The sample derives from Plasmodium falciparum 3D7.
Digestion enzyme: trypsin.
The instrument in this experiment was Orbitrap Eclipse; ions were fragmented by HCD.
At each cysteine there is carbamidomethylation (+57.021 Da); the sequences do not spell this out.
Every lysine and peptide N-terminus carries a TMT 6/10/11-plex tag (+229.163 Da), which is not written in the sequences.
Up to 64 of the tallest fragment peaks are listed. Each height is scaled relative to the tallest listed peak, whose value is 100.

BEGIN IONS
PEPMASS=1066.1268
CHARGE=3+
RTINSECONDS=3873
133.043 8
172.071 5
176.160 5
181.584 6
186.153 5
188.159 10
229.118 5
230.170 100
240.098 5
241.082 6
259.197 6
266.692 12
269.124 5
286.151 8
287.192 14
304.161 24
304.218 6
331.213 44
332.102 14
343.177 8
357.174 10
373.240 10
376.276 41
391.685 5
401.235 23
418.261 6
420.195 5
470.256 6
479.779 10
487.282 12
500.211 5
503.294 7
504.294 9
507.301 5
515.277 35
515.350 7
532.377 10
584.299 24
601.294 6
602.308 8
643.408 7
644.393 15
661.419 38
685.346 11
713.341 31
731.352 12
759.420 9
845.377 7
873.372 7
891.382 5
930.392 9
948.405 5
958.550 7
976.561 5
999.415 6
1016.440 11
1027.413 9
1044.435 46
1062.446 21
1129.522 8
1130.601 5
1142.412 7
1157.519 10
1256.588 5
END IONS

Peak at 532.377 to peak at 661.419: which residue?
The step is 129.042; glutamate (E) has residue mass 129.043 and matches it.

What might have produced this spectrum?
GNNS[+79.9663]ECGNIVEEQNNGDS[+79.9663]LDERK
Match confidence: confident

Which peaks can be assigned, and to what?
133.043 Imm-C(cam), 172.071 internal GN, 229.118 internal VE, 230.170 cleaved tag, 259.197 a1, 266.692 y2++, 286.151 internal ER, 287.192 b1, 331.213 y3++, 332.102 internal CGN, 373.240 a2, 376.276 y1, 401.235 b2, 479.779 y6-H3PO4++, 487.282 a3, 515.277 b3, 515.350 y2-NH3, 532.377 y2, 584.299 b4-H3PO4, 643.408 y3-H2O, 644.393 y3-NH3, 661.419 y3, 713.341 b5-H3PO4, 759.420 y4-NH3, 873.372 b6-H3PO4, 930.392 b7-H3PO4, 958.550 y6-H3PO4, 1044.435 b8-H3PO4, 1130.601 y8-H3PO4, 1142.412 b8, 1157.519 b9-H3PO4, 1256.588 b10-H3PO4

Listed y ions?
y1, y2 and y3.

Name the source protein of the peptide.
Uncharacterized protein (PF3D7_0822900, Q8IB63), residues 404 to 426.